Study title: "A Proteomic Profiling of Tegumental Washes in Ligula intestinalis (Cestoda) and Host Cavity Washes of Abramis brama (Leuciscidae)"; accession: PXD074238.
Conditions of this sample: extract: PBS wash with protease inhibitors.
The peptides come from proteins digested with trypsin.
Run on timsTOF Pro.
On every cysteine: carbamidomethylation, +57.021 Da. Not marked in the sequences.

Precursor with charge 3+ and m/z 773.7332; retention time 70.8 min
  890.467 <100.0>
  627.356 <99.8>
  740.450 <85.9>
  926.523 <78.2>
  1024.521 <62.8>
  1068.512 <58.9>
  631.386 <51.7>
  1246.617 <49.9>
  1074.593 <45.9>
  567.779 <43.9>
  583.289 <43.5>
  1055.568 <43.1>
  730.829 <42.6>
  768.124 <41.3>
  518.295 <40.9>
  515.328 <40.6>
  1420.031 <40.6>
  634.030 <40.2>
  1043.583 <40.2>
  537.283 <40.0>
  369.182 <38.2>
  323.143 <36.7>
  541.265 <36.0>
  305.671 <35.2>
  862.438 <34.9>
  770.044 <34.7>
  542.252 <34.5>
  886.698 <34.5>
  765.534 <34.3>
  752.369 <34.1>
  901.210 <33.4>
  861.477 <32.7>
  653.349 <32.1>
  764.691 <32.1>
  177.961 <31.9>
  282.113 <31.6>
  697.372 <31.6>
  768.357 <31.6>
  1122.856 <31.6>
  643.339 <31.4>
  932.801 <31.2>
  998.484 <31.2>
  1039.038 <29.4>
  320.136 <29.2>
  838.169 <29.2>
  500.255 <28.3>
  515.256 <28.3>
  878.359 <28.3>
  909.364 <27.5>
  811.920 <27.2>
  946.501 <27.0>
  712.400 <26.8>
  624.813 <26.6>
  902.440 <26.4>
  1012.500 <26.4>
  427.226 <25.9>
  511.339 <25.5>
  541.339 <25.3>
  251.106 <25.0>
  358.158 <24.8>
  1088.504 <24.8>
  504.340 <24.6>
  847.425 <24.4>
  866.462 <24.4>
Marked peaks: y5 at 627.356; y6 at 740.450; y8 at 926.523; y9(2+) at 537.283; b4 at 518.295; b5 at 631.386; b10 at 1246.617; b17(2+) at 1024.521; y5-17(2+) at 305.671; y9-18 at 1055.568; b15-17(2+) at 902.440
Proposed peptides:
1. KLFELEEEDLFADIQNLPR (90%)
PTMs: none | Elemental formula: C105H163N25O34 | Monoisotopic mass: 2318.1794 Da | Error: -0.7 ppm | Share of listed intensity explained: 25% | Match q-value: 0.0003 | Neutral mass: 2318.178 Da | Residues whose order the peaks leave open: K1-E4, E6-L10, A12-D13, Q15-L17, P18-R19